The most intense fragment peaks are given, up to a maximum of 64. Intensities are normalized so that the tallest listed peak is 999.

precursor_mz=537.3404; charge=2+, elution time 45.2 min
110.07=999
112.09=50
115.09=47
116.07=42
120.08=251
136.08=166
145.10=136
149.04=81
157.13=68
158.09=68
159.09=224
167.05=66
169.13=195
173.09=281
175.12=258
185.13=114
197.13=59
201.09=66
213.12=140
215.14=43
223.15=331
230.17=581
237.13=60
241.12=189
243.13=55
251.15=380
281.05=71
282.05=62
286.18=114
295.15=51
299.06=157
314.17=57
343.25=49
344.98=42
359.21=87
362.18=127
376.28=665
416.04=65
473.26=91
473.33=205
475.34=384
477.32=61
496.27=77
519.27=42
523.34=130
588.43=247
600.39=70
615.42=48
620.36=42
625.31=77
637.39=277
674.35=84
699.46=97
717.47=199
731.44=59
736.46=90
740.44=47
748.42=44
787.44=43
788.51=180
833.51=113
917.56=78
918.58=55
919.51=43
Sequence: ALTAEIVK(tmt) (almost certain, 99%)
Modified residues: a TMT 6/10/11-plex tag on K8
Elemental formula: C46[13C]4H89N10[15N]O14
Theoretical neutral mass: 1072.6695 Da
Mass error: -3.0 ppm
Bond coverage: 6 of 7
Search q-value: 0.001
Neutral mass: 1072.666 Da
Assigned peaks: y1 = 376.28 | cleaved tag = 230.17 | y2 = 475.34 | y3 = 588.43 | y4 = 717.47 | y5 = 788.51 | b2 = 185.13 | b3 = 286.18 | y4-H2O = 699.46 | a2 = 157.13 | int AEI = 314.17

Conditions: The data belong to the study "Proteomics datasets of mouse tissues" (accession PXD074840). Taxon: Mus musculus. Sample details: strain: C57BL/6N; sex: male and female mixed in TMT set. Proteins were proteolysed with trypsin. For these measurements the instrument was Orbitrap Exploris 240 and fragmentation was done by HCD.